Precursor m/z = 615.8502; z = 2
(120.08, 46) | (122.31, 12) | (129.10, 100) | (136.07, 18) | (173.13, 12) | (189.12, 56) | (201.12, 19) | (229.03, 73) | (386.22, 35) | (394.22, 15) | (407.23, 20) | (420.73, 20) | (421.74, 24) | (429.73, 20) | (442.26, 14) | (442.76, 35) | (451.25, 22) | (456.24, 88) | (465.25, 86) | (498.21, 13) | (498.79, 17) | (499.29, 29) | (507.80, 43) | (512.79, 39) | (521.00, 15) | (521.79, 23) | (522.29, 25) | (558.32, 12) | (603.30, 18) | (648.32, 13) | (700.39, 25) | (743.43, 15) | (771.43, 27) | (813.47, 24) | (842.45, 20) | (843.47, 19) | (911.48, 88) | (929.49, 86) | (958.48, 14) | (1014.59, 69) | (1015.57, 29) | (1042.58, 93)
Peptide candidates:
1. KRLC[+57.0215]AAAASILG (prob. 99%)
Mods: carbamidomethylation on C4
Chemical formula: C52H95N17O15S
Monoisotopic mass: 1229.6914 Da
Matched intensity: 57%
Bond coverage: 6 of 11
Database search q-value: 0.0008
Stretches of unproven order: K1-C4, L11-G12
What each peak is:
(120.08, 46) unknown | (122.31, 12) unknown | (129.10, 100) unknown | (136.07, 18) unknown | (173.13, 12) internal-SI-CO | (189.12, 56) y2 | (201.12, 19) internal-SI | (229.03, 73) unknown | (386.22, 35) b7²⁺ | (394.22, 15) unknown | (407.23, 20) unknown | (420.73, 20) unknown | (421.74, 24) b8²⁺ | (429.73, 20) unknown | (442.26, 14) unknown | (442.76, 35) unknown | (451.25, 22) unknown | (456.24, 88) b9-H2O²⁺ | (465.25, 86) b9²⁺ | (498.21, 13) unknown | (498.79, 17) unknown | (499.29, 29) unknown | (507.80, 43) unknown | (512.79, 39) b10-H2O²⁺ | (521.00, 15) unknown | (521.79, 23) b10²⁺ | (522.29, 25) b10²⁺ M+1 | (558.32, 12) b4 | (603.30, 18) unknown | (648.32, 13) unknown | (700.39, 25) b6 | (743.43, 15) a7 | (771.43, 27) b7 | (813.47, 24) unknown | (842.45, 20) b8 | (843.47, 19) unknown | (911.48, 88) b9-H2O | (929.49, 86) b9 | (958.48, 14) unknown | (1014.59, 69) a10 | (1015.57, 29) unknown | (1042.58, 93) b10

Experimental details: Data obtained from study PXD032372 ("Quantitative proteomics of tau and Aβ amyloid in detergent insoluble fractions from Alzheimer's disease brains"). The sample under study is from Homo sapiens. Conditions of this sample: material: frontal cortex; clinical group: Alzheimer's disease. The protease used was Lys-N. Fragmentation by HCD; spectra measured on Orbitrap Eclipse.